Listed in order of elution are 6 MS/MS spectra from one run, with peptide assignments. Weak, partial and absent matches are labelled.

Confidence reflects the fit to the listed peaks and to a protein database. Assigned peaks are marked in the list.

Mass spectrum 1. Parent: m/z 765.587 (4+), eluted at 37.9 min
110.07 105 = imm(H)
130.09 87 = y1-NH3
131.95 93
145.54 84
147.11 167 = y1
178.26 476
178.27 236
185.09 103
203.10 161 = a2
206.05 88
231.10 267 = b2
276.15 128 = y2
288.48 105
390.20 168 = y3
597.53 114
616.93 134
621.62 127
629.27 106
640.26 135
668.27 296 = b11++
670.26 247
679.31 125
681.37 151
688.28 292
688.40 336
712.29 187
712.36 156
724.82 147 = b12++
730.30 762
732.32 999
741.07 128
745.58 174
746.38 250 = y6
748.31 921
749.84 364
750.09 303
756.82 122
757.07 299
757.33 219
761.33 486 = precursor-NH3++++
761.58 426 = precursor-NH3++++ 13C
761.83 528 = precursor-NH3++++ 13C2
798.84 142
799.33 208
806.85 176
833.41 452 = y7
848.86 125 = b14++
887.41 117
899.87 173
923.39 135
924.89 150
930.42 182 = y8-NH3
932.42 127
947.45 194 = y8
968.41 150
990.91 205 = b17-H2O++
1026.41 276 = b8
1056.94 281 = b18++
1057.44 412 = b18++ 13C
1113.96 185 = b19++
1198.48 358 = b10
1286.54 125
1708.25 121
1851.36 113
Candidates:
1. TEDEIH[Carbamidomethyl]EDTAHLM[Oxidation]TTSNNNSNNKNEK 15%
2. TED[Carbamidomethyl]EIHEDTAHLM[Oxidation]TTSNNNSNNKNEK 5%
3. TEDEIHED[Carbamidomethyl]TAHLM[Oxidation]TTSNNNSNNKNEK 5%
4. TEDE[Carbamidomethyl]IHEDTAHLM[Oxidation]TTSNNNSNNKNEK 5%
5. another sequence or form 70%
The fragments leave the site open.

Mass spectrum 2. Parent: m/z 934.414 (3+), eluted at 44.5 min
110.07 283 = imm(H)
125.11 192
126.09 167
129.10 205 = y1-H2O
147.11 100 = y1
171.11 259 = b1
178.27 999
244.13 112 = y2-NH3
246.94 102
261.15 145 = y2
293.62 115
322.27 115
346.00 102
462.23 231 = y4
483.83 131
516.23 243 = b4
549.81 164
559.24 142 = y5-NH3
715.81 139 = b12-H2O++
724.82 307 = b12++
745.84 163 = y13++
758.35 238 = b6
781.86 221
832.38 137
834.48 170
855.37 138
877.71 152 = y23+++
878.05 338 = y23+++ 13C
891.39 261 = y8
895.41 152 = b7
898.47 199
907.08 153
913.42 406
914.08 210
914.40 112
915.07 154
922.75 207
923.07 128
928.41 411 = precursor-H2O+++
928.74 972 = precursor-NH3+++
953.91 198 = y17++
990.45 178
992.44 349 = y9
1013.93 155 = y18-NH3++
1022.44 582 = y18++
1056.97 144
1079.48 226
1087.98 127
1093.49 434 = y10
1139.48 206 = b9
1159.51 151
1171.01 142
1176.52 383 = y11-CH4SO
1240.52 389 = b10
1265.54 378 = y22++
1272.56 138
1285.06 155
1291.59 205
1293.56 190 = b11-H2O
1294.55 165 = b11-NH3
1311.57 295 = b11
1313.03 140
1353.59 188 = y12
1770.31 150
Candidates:
1. [Acetyl]-KTEDEIHEDTAHLM[Oxidation]TTSNNNSNNK 80%
2. another sequence or form 20%

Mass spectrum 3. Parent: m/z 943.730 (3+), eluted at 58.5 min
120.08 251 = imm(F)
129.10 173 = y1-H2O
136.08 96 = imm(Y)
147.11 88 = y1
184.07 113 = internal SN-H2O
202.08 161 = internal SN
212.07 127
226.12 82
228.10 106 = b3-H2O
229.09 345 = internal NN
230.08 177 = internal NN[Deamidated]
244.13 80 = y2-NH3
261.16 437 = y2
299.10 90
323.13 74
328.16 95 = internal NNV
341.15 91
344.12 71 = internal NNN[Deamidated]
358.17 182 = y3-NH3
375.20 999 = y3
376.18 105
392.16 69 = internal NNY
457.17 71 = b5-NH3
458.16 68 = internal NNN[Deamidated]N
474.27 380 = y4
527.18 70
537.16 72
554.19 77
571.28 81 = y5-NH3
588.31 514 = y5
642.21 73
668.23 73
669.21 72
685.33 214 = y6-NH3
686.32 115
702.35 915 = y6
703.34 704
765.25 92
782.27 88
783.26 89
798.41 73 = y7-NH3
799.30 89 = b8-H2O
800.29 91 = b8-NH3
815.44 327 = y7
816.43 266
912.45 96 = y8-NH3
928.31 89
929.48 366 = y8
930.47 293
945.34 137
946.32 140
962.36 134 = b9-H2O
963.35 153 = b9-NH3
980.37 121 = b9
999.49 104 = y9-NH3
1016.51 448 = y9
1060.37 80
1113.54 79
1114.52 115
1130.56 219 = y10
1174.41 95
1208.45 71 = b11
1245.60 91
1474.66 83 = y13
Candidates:
1. GTSNNN[Deamidated]NNYNNFDNN[Deamidated]NSNINNVNNK 15%
2. GTSNNNN[Deamidated]NYNNFDNN[Deamidated]NSNINNVNNK 15%
3. GTSNNN[Deamidated]NNYNNFDN[Deamidated]NNSNINNVNNK 10%
4. GTSNNNN[Deamidated]NYNNFDN[Deamidated]NNSNINNVNNK 10%
5. another sequence or form 50%
The fragments leave the site open.

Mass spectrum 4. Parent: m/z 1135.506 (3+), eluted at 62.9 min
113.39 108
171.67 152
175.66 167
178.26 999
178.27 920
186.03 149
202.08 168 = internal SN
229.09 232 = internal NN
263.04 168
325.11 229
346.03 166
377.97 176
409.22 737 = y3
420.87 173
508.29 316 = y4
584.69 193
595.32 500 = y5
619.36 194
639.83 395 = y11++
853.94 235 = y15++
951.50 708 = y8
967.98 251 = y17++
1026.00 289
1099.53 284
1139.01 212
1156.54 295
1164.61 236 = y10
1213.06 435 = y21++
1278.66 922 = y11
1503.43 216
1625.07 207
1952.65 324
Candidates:
1. GTSNNNNNYNNFDNNNSNINNVNNKSVSFR picked at isotope +1 85%
2. another sequence or form 15%
Chemical formula: C137H207N49O54
Matched intensity: 48%
Backbone bonds with an ion: 9 of 29
Species: Saccharomyces cerevisiae

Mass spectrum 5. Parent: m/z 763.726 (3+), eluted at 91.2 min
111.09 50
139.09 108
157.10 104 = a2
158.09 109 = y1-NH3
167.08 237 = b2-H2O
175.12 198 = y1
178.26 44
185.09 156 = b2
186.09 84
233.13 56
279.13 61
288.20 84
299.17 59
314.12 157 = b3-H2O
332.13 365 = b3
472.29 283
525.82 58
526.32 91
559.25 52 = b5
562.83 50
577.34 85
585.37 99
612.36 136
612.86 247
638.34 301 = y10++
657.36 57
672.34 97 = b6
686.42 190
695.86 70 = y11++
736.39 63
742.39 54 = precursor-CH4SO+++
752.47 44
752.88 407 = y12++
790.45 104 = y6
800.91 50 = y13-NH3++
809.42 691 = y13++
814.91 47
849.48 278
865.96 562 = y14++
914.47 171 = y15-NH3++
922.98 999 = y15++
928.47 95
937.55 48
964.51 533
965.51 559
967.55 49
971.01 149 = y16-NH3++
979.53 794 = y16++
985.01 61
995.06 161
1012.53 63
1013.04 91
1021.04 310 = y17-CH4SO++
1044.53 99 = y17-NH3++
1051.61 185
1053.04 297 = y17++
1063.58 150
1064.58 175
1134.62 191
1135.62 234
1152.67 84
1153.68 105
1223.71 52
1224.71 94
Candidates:
1. [Acetyl]-AAM[Oxidation]LNLINDNNTRPYILER 75%
2. another sequence or form 25%

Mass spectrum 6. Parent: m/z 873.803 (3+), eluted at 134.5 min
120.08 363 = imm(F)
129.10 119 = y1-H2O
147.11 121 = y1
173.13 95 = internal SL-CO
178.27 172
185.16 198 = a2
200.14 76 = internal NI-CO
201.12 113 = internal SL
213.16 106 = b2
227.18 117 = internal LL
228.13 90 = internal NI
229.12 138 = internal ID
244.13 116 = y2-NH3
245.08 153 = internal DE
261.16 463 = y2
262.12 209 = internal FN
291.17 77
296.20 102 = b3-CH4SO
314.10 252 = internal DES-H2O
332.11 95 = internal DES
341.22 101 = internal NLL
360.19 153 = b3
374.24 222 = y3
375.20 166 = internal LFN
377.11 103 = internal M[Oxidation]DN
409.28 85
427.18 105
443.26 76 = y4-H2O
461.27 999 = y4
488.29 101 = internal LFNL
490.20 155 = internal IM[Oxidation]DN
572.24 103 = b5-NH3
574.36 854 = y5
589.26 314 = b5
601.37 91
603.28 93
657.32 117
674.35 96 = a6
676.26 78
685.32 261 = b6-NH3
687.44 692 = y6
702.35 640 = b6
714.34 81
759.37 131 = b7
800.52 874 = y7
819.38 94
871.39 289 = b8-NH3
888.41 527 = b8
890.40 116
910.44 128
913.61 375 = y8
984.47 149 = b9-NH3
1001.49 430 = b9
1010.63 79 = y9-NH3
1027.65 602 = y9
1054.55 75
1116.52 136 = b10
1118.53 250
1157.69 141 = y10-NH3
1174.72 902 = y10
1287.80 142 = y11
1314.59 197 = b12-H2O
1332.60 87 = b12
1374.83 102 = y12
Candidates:
1. VIM[Oxidation]DNIGEIDESLFNLLILSLNK 99%
Chemical formula: C117H195N27O38S
Matched intensity: 89%
Backbone bonds with an ion: 20 of 22
Species: Saccharomyces cerevisiae

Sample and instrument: The sample derives from Saccharomyces cerevisiae. Sample conditions: material: recombinant Sgo1 (350-590) with Ycg1 (6-932, delta 499-555)-Brn1 (384-529); treatment: BS3 crosslinking; extract: gel band, trypsin digest. Protease used: trypsin. Tandem mass spectra were obtained on Orbitrap Fusion Lumos.